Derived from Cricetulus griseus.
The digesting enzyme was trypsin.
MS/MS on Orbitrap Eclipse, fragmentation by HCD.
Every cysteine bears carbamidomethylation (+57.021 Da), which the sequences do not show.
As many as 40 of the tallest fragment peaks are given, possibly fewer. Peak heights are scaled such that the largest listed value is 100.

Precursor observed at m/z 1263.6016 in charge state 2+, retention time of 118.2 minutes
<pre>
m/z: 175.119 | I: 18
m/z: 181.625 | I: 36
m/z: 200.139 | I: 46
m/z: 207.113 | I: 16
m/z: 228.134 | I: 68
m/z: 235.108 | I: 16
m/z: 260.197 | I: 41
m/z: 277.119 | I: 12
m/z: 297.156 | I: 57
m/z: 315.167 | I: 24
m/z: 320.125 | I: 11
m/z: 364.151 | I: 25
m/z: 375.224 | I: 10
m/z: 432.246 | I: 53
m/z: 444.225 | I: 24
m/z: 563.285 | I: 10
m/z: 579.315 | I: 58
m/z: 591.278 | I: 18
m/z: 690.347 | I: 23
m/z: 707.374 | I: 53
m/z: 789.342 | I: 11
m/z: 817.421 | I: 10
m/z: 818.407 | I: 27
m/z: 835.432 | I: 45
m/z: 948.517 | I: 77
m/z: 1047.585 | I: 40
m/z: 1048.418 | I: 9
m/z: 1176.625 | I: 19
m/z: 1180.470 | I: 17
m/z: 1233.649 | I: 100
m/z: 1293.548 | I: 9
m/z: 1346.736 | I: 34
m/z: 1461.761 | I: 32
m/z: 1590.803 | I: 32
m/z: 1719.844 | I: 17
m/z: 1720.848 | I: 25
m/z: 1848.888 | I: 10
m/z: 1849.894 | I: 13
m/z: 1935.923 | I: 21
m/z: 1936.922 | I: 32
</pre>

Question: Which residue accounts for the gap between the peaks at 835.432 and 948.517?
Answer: gap=113.085; residue=leucine or isoleucine (L/I); residue mass=113.084

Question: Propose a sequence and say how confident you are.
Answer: NLSFESEEEDLGEVLQQFGDLK (0.99)

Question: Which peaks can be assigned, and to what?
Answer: 1233.649: y11 | 948.517: y8 | 228.134: b2 | 579.315: y5 | 297.156: b3-H2O | 707.374: y6 | 432.246: y4 | 200.139: a2 | 835.432: y7 | 260.197: y2 | 1047.585: y9 | 1346.736: y12 | 1936.922: y17 isotope | 1461.761: y13 | 1590.803: y14 | 818.407: y7-NH3 | 364.151: int(SFE) | 1720.848: y15 isotope | 315.167: b3 | 444.225: b4-H2O | 690.347: y6-NH3 | 1935.923: y17 | 1176.625: y10 | 591.278: b5 | 1719.844: y15 | 1180.470: b10 | 207.113: int(SF-CO) | 235.108: int(SF) | 1849.894: y16 isotope | 277.119: int(FE) | 320.125: int(FGD) | 789.342: b7-H2O | 817.421: y7-H2O | 375.224: y3 | 563.285: a5 | 1848.888: y16 | 1293.548: b11 | 1048.418: b9-NH3

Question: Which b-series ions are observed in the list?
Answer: b2, b3, b5, b10 and b11.

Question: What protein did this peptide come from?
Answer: RNA-binding protein 28 (Rbm28, A0A3L7IIC6), residues 362 to 383 (not unique: other genes encoding it, 1).